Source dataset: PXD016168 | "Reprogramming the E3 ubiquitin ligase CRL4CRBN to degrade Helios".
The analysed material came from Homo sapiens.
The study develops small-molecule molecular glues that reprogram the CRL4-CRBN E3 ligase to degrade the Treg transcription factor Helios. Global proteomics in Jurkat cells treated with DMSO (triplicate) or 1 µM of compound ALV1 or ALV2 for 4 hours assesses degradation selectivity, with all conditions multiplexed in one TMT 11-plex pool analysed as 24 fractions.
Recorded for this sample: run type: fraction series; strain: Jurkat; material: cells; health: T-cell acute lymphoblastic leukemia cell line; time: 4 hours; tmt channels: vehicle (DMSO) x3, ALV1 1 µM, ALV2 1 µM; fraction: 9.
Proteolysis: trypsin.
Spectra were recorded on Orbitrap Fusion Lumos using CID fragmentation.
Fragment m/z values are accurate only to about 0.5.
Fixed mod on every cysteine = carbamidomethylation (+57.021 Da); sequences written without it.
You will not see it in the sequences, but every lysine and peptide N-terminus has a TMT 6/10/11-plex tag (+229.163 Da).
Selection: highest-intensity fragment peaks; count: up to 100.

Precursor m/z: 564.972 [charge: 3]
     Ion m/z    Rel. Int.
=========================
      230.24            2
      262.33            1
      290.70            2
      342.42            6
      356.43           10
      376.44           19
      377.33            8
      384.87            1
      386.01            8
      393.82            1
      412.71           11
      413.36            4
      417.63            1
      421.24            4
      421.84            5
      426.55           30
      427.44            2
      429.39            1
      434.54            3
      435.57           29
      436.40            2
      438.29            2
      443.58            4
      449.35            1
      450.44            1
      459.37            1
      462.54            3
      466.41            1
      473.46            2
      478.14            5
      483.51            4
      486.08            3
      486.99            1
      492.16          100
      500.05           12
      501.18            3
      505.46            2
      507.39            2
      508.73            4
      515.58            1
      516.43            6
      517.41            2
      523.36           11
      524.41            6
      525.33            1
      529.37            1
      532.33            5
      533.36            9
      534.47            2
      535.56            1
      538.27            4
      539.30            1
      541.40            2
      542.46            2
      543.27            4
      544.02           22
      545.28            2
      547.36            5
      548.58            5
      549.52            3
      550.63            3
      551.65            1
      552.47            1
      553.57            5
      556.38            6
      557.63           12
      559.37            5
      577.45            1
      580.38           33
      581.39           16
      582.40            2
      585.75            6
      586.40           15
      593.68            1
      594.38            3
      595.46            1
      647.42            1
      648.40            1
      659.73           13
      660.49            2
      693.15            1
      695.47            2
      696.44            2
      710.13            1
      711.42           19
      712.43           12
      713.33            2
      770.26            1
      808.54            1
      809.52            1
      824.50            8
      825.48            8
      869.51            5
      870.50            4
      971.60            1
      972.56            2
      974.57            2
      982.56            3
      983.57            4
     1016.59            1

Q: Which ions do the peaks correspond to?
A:
356.43  y4++
376.44  y1
386.01  b5++
412.71  y5++
426.55  b6-H2O++
435.57  b6++
462.54  y6++
492.16  b7++
523.36  y2
557.63  b8++
580.38  y3
581.39  y3 isotope
585.75  b9++
659.73  b10++
711.42  y4
824.50  y5
869.51  b6
982.56  b7

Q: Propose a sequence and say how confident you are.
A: AHMNSVLMGM[Oxidation]K
Match confidence: very high, 99%

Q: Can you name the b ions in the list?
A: b5, b6, b7, b8, b9 and b10.

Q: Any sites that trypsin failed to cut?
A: There are none.

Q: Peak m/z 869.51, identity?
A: The peak at m/z 869.51 is assigned to b6, which represents the first 6 residues (AHMNSV), charge 1+.